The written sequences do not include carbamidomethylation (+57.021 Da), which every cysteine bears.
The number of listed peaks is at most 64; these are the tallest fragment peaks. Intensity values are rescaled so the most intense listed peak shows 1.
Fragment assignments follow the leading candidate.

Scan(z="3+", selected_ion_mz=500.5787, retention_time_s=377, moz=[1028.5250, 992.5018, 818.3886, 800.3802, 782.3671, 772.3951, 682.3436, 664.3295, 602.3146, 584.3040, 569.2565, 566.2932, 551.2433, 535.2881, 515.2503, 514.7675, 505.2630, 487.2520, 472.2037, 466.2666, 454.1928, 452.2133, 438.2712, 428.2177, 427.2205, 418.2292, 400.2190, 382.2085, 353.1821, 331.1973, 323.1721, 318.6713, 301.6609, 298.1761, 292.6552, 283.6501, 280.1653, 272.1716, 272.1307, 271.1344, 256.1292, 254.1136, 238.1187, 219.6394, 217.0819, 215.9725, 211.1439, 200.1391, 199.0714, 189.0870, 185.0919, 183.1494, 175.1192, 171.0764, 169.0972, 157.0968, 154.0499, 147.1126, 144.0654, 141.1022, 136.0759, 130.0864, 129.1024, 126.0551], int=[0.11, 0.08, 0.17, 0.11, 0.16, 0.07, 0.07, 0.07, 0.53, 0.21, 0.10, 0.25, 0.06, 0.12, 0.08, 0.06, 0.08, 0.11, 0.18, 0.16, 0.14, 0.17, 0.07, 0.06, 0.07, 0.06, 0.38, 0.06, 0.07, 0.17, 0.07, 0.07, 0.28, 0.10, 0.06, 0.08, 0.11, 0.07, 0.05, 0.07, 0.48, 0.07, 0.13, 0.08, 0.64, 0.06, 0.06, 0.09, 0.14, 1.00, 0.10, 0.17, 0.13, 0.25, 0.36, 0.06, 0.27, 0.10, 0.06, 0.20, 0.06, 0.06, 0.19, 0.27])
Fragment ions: 147.1126 -> y_1 | 331.1973 -> y_3 | 418.2292 -> y_4 | 505.2630 -> y_5 | 602.3146 -> y_6 | 301.6609 -> y_6^2 | 818.3886 -> y_8 | 1028.5250 -> y_10 | 514.7675 -> y_10^2 | 217.0819 -> b_2 | 472.2037 -> b_5 | 569.2565 -> b_6 | 682.3436 -> b_7 | 129.1024 -> y_1-H2O | 130.0864 -> y_1-NH3 | 157.0968 -> y_3-H2O^2 | 400.2190 -> y_4-H2O | 487.2520 -> y_5-H2O | 584.3040 -> y_6-H2O | 292.6552 -> y_6-H2O^2 | 800.3802 -> y_8-H2O | 199.0714 -> b_2-H2O | 454.1928 -> b_5-H2O | 551.2433 -> b_6-H2O | 664.3295 -> b_7-H2O | 189.0870 -> a_2 | 141.1022 -> int. PA-CO | 169.0972 -> int. PA | 183.1494 -> int. PI-CO | 185.0919 -> int. SP | 211.1439 -> int. PI | 238.1187 -> int. PAS-H2O | 256.1292 -> int. PAS | 280.1653 -> int. SPI-H2O | 298.1761 -> int. SPI | 353.1821 -> int. PASP | 427.2205 -> int. PISE | 466.2666 -> int. PASPI
Sequence: SEPASPISEPSSPSK
Match confidence: secure
Formula: C63H102N16O26 | Backbone bonds with an ion: 9 of 14 | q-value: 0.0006 | Protein's organism: Brachypodium distachyon | Measured neutral mass: 1498.714 Da | Stretches of unproven order: S1-E2, P3-S5, S8-E9, P13-S14

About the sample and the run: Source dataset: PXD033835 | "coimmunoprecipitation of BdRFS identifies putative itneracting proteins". Organism(s): Brachypodium distachyon. Co-IP eluates run briefly on 12.5% SDS-PAGE, excised as single band, reduced, alkylated, in-gel trypsin digested; nanoLC on C18 PepMap 25 cm, 30 min gradient; Q Exactive HF-X top-15 DDA with HCD. Sample details: material: leaf; health: healthy; extract: co-immunoprecipitation eluate, in-gel trypsin digest. Cleavage enzyme: trypsin. Fragmentation | HCD.